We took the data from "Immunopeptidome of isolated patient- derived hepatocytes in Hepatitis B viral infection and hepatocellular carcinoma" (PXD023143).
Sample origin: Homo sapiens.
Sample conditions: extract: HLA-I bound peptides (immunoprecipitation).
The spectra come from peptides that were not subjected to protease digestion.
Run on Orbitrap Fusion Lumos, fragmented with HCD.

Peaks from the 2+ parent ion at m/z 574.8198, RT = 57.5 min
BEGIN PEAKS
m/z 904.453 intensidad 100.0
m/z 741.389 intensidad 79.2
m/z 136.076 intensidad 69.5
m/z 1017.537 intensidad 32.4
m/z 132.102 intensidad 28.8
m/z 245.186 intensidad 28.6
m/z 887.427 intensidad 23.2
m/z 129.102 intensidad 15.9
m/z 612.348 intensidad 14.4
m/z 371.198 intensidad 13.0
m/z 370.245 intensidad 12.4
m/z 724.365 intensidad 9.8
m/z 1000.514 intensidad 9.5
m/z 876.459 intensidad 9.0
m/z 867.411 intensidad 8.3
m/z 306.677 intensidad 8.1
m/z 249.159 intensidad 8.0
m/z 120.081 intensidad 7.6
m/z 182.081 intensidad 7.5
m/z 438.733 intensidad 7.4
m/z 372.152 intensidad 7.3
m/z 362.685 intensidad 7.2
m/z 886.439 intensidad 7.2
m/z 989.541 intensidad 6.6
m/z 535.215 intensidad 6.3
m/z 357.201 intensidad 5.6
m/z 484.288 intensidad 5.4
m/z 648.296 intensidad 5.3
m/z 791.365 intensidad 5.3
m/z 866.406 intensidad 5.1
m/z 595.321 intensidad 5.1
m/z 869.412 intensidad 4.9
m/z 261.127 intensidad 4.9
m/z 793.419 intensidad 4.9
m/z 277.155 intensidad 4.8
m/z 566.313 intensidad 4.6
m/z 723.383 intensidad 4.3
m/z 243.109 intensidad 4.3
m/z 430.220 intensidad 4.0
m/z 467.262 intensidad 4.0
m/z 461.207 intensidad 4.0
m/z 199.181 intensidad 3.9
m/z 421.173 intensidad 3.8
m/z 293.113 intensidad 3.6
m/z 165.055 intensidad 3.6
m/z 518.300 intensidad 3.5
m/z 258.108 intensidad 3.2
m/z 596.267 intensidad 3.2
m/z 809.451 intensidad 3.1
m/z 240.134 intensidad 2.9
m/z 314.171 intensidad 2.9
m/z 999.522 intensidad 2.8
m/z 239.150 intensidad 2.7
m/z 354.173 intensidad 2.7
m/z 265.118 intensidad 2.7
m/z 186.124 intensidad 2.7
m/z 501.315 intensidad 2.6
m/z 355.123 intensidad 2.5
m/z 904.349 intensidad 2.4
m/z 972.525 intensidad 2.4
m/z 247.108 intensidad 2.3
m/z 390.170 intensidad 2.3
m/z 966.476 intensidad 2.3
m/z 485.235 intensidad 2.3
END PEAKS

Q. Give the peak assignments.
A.
mz,ion
132.102,y1
136.076,imm(Y)
239.150,b2-H2O
240.134,b2-NH3
243.109,int NQ
245.186,y2
249.159,int YL-CO
258.108,int QE
265.118,int EY-CO
277.155,int YL
293.113,int EY
306.677,b5^2
362.685,b6-NH3^2
370.245,b3
371.198,b6^2
372.152,int NQE
421.173,int QEY
467.262,b4-NH3
484.288,b4
485.235,int INQE
535.215,int NQEY
595.321,b5-NH3
612.348,b5
723.383,b6-H2O
724.365,b6-NH3
741.389,b6
876.459,a7
886.439,b7-H2O
887.427,b7-NH3
904.453,b7
989.541,a8
999.522,b8-H2O
1000.514,b8-NH3
1017.537,b8

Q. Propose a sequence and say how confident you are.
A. KQINQEYLI
Certainty: 0.99

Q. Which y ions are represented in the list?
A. y1 and y2.